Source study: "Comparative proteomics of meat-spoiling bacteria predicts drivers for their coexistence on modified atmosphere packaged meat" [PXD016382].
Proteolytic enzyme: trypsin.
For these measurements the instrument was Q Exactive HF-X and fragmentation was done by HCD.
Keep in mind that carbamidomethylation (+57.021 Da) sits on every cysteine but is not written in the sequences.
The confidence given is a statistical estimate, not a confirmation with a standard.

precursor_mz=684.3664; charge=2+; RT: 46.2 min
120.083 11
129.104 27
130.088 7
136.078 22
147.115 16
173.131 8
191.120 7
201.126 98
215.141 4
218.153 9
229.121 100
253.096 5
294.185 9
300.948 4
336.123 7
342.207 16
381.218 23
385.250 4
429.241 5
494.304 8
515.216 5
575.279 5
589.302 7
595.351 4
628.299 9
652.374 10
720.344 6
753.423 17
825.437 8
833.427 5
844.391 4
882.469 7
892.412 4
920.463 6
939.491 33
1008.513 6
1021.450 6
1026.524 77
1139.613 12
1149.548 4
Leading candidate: DLISGETGTIYAK
Assignment confidence: very high
Could also be: n/a
PTMs: none
Elemental formula: C60H98N14O22
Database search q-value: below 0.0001
Order not fixed by the main ion series: D1-L2
Peak annotations:
129.104	y1-H2O+
130.088	y1-NH3+
136.078	imm Y
147.115	y1+
201.126	a2+
215.141	TI internal
218.153	y2+
229.121	b2+
342.207	b3+
381.218	y3+
429.241	b4+
494.304	y4+
595.351	y5+
652.374	y6+
753.423	y7+
882.469	y8+
939.491	y9+
1008.513	y10-H2O+
1026.524	y10+
1139.613	y11+